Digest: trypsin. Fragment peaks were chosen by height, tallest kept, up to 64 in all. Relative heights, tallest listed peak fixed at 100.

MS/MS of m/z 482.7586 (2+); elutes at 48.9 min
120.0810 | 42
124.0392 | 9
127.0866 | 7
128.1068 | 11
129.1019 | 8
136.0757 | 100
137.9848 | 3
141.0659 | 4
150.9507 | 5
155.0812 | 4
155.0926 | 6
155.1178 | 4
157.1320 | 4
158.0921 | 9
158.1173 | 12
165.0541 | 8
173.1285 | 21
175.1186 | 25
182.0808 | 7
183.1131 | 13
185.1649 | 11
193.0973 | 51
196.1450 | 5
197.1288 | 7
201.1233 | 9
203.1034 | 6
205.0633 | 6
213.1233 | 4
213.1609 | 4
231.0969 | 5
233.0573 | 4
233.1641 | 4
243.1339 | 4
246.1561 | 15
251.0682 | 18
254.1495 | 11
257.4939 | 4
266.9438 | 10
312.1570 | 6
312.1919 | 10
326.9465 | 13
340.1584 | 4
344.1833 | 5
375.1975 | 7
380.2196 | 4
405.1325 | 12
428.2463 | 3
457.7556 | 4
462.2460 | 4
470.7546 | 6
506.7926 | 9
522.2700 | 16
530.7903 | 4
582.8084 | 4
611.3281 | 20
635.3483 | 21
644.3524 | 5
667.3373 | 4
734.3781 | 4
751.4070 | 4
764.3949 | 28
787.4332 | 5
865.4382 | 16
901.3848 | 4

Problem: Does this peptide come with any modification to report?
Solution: None.

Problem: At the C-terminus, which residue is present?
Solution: The residue is arginine (R).

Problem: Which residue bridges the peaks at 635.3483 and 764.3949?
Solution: Gap of 129.0466 observed, consistent with residue mass 129.0426 for glutamate (E).

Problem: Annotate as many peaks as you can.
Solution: y1 +R at 175.1186 | y2 +A at 246.1561 | y3 +E at 375.1975 | y4 +F at 522.2700 | y5 +L at 635.3483 | y6 +E at 764.3949 | y7 +T at 865.4382 | b2 +VT at 201.1233 | y1-NH3 at 158.0921 | b2-H2O at 183.1131 | b3-H2O at 312.1570 | a2 at 173.1285 | internal TEL at 344.1833 | imm F at 120.0810

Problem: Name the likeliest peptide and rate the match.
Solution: VTELFEAR
Estimated confidence: almost certain

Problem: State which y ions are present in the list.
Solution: y1, y2, y3, y4, y5, y6 and y7.

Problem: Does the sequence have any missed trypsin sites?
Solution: Missed cleavages: none.